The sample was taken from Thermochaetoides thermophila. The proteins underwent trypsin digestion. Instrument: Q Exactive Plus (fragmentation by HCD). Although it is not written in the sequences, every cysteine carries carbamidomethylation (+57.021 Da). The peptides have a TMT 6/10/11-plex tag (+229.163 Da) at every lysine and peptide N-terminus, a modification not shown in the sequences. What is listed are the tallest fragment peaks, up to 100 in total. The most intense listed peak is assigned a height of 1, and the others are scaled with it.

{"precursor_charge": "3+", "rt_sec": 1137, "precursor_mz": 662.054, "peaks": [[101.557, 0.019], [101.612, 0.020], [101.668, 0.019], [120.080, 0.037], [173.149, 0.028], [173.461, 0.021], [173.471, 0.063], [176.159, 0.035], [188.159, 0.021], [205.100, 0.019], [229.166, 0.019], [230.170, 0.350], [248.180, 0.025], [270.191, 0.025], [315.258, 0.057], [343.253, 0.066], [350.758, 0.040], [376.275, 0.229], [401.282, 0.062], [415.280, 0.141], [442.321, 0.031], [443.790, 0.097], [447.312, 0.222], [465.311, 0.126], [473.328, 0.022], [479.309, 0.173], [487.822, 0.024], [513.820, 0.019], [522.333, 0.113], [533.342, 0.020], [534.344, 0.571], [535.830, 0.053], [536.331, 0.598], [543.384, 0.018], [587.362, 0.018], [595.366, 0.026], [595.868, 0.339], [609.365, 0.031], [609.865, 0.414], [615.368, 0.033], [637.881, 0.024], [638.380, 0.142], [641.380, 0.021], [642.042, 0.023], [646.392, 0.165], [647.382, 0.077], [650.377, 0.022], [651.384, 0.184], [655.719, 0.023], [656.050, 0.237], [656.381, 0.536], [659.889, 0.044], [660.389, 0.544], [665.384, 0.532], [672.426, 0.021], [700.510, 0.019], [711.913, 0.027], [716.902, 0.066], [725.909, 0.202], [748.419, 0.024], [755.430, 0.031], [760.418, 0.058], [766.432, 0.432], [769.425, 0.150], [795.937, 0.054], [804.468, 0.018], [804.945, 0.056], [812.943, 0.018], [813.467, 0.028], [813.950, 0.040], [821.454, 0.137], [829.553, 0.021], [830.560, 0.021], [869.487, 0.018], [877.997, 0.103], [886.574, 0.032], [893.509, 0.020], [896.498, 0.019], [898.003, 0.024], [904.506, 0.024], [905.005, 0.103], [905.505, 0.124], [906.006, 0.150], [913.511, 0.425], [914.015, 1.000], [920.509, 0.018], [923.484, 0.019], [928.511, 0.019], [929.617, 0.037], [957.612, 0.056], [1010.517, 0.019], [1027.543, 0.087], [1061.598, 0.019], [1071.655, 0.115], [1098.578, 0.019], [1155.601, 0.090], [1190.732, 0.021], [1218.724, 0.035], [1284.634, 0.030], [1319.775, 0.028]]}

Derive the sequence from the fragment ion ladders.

Neutral precursor mass: 1983.140 Da, from m/z 662.054 at charge 3+.

Series: y; read from: C-terminus; start: water plus a proton (19.018):
y1 376.275: +357.257 = K(+229.16)
y2 447.312: +71.037 = A
y3 534.344: +87.032 = S
y4 665.384: +131.040 = M
y5 766.432: +101.048 = T
y7 1027.543: +261.111 = a gap that fits F + N (order open)
y8 1098.578: +71.035 = A
y9 1155.601: +57.023 = G
y10 1284.634: +129.033 = E
From the last y ion to the intact peptide (MH+): 699.51 = a gap that fits K(+229.16) + L/I, after taking off the terminal +229.16 (order open)

Start at 1.007 (a proton) and follow the b series from the N-terminus:
b1 343.253: +342.246 = L/I with the terminal +229.16
b2 700.510: +357.257 = K(+229.16)
b3 829.553: +129.043 = E
b4 886.574: +57.021 = G
b5 957.612: +71.038 = A
b6 1071.655: +114.043 = N
b7 1218.724: +147.069 = F
b8 1319.775: +101.051 = T

The peptide in the match is IKEGANFTMSAK, at 1983.143 Da by calculation. Caveat: nothing in these steps tells L from I.

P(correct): 99%
Annotated peaks: 376.28 -> y1, 447.31 -> y2, 534.34 -> y3, 665.38 -> y4, 766.43 -> y5, 1027.54 -> y7, 1098.58 -> y8, 1155.60 -> y9, 1284.63 -> y10, 821.45 -> y11²⁺, 343.25 -> b1, 700.51 -> b2, 350.76 -> b2²⁺, 829.55 -> b3, 415.28 -> b3²⁺, 886.57 -> b4, 443.79 -> b4²⁺, 957.61 -> b5, 479.31 -> b5²⁺, 1071.66 -> b6, 536.33 -> b6²⁺, 1218.72 -> b7, 609.87 -> b7²⁺, 1319.78 -> b8, 660.39 -> b8²⁺, 725.91 -> b9²⁺, 769.43 -> b10²⁺, 804.95 -> b11²⁺, 748.42 -> y5-H2O, 1010.52 -> y7-NH3, 812.94 -> y11-NH3²⁺, 651.38 -> b8-H2O²⁺, 716.90 -> b9-H2O²⁺, 760.42 -> b10-H2O²⁺, 795.94 -> b11-H2O²⁺, 315.26 -> a1, 929.62 -> a5, 1190.73 -> a7, 656.05 -> p-H2O³⁺, 656.38 -> p-NH3³⁺, 615.37 -> int. KEGA, 120.08 -> imm F, 230.17 -> whole tag, 830.56 -> b3 M+1